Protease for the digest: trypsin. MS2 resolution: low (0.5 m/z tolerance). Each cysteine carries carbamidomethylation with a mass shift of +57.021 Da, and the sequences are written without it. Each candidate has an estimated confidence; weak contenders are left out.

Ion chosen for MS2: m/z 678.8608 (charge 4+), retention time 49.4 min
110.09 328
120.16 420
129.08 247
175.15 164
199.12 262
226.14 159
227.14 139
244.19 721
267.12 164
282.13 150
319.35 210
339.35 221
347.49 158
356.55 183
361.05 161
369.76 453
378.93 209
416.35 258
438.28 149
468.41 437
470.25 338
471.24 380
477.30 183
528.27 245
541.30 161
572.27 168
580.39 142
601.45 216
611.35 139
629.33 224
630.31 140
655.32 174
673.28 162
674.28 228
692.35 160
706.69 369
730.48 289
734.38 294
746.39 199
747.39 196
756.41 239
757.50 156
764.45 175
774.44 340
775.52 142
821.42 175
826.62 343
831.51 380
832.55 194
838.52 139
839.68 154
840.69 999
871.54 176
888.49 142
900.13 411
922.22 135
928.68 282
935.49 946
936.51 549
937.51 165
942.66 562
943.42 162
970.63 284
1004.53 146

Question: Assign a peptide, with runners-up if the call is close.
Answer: RKADTTTPTTIDPIHEPPSLAPEPK [near certain]

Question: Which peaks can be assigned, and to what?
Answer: y9 = 935.49, y2 = 244.19, y9 13C = 936.51, y9^2 = 468.41, b4 = 471.24, y13^2 = 706.69, b7 = 774.44, y4 = 470.25, immonium H = 110.09, a1 or y1-H2O = 129.08, b14^2 or b7-H2O = 756.41, y11^2 = 601.45, a7 = 746.39, y8-NH3 = 821.42, b6-H2O = 655.32, b5 = 572.27, b6 = 673.28, y5 = 541.30, y2-H2O = 226.14, b7 13C = 775.52, y8 = 838.52

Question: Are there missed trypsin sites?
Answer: Total missed: 2 (after R1 and K2).

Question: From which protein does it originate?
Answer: Bromodomain-containing protein 4 (Brd4, Q9ESU6), residues 291 to 315.

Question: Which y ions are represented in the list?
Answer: y2, y4, y5, y8, y9, y11 and y13.

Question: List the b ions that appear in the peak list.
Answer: b4, b5, b6 and b7.